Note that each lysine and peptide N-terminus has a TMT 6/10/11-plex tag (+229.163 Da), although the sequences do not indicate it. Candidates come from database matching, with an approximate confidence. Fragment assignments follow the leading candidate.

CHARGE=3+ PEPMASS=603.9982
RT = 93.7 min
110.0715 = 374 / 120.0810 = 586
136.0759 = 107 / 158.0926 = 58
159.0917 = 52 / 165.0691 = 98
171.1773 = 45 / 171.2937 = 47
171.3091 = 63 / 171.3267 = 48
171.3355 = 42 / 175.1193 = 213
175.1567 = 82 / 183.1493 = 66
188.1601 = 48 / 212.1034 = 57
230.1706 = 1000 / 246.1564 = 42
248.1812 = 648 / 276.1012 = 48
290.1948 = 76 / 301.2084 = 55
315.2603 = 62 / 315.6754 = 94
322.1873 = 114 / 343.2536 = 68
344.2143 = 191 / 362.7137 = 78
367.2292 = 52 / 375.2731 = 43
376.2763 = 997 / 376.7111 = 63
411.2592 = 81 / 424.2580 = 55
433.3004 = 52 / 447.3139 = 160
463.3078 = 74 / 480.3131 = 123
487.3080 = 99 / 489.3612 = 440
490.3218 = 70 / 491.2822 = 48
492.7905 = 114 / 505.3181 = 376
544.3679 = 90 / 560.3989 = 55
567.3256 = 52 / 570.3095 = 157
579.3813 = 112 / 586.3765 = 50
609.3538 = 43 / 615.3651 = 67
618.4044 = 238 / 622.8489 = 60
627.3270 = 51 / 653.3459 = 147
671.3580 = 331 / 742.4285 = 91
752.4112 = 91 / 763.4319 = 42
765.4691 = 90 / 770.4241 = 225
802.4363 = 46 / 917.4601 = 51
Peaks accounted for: y1 at 376.2763 | y2 at 505.3181 | y3 at 618.4044 | y4 at 765.4691 | b1 at 344.2143 | b3 at 570.3095 | b4 at 671.3580 | b5 at 770.4241 | b6 at 917.4601 | y2-H2O at 487.3080 | b4-H2O at 653.3459 | b5-H2O at 752.4112 | a5 at 742.4285 | imm. F at 120.0810 | cleaved tag at 230.1706
Candidates:
#1 NPETVM[+15.9949]QFLEK, probability 99%
Mods: oxidation on M6
Molecular formula: C75[13C]8H134N16[15N]2O24S
Precursor error: -1.1 ppm
Intensity explained: 50%
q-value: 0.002
Protein match: Mitochondrial intermediate peptidase (MIPEP, Q99797)
Location: 313-323
Taxon: Homo sapiens
Measured neutral mass: 1808.973 Da
Residues whose order the peaks leave open: P2-E3

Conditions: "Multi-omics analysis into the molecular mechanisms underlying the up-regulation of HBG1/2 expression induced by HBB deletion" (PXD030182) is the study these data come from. organism=Homo sapiens. Experimental condition: strain: HUDEP2; material: cells; mixed conditions: wild type and HBB knockout. Proteins were proteolysed with trypsin. Run on LTQ Orbitrap, fragmented with HCD.